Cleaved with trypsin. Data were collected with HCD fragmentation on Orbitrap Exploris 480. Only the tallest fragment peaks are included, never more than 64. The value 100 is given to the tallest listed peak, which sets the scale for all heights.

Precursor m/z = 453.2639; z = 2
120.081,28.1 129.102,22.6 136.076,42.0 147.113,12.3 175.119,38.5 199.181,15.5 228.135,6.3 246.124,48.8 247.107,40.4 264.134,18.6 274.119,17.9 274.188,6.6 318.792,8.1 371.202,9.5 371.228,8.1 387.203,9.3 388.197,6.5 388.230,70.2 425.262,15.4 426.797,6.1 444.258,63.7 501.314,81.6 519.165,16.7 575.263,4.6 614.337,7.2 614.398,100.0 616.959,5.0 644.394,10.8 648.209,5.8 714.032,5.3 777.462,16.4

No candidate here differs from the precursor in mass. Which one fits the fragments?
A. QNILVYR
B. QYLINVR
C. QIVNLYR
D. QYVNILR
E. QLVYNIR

Option B: QYLINVR. The b and y ion matches total 2 for A, 6 for B, 2 for C, 3 for D and 2 for E.

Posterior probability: 99%
What each peak is:
136.076	imm(Y)
175.119	y1
228.135	internal-IN
264.134	a2
274.119	b2-H2O
274.188	y2
371.202	y3-NH3
387.203	b3-H2O
388.230	y3
444.258	parent-H2O²⁺
501.314	y4
614.398	y5
777.462	y6